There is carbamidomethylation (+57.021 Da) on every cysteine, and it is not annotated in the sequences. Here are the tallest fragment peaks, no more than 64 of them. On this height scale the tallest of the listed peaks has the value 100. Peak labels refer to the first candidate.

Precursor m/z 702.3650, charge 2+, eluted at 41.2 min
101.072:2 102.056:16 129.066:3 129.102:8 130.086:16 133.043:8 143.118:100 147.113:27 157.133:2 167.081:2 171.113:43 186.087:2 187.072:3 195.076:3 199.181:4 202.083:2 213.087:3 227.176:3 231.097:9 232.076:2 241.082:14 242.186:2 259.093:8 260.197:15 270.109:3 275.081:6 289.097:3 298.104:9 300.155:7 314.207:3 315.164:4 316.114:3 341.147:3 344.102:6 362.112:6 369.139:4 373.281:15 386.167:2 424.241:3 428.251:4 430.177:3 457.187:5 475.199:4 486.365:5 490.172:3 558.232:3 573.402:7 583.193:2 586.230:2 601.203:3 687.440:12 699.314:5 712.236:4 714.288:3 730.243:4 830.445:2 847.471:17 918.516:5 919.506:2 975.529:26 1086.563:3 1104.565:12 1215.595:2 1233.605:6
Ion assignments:
int. GA-CO: 101.07
Imm-E: 102.06
int. GA: 129.07
y1-H2O: 129.10
y1-NH3: 130.09
Imm-C(cam): 133.04
a2: 143.12
y1: 147.11
b2: 171.11
int. EG: 187.07
int. IL-CO: 199.18
int. NS: 202.08
int. IL: 227.18
int. EE-CO: 231.10
int. AC: 232.08
int. EE-H2O: 241.08
y2-H2O: 242.19
int. EE: 259.09
y2: 260.20
int. CN: 275.08
int. GAC: 289.10
int. EEG-H2O: 298.10
b3: 300.16
int. SIL: 314.21
int. NSI: 315.16
int. EEG: 316.11
int. CNS-H2O: 344.10
int. CNS: 362.11
y3: 373.28
y7++: 424.24
int. NSIL: 428.25
int. CNSI: 475.20
y4: 486.37
y5: 573.40
y6: 687.44
y7-NH3: 830.45
y7: 847.47
y8: 918.52
y9: 975.53
y10-H2O: 1086.56
y10: 1104.57
y11-H2O: 1215.60
y11: 1233.61
Peptide call: GIEEGACNSILIK (0.99)
PTMs: only the fixed ones | Formula: C59H102N16O21S | Calculated mass: 1402.7126 Da | Mass error: +2.0 ppm | Explained intensity: 88% | Backbone bonds with an ion: 11 of 12 | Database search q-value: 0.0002 | Source protein: Enolase (eno, S5ZXQ7) | Location: 329-341 | Order taken from the database: G1-I2

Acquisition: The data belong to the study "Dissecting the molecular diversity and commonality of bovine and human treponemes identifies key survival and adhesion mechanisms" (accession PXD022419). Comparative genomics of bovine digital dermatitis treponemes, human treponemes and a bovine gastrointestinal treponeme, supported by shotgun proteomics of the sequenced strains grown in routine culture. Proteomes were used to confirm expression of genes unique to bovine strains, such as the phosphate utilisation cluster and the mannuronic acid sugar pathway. Sample details: organism: Treponema pedis; material: cell pellet. Peptides were produced with trypsin as the protease. The mass spectrometer was Q Exactive.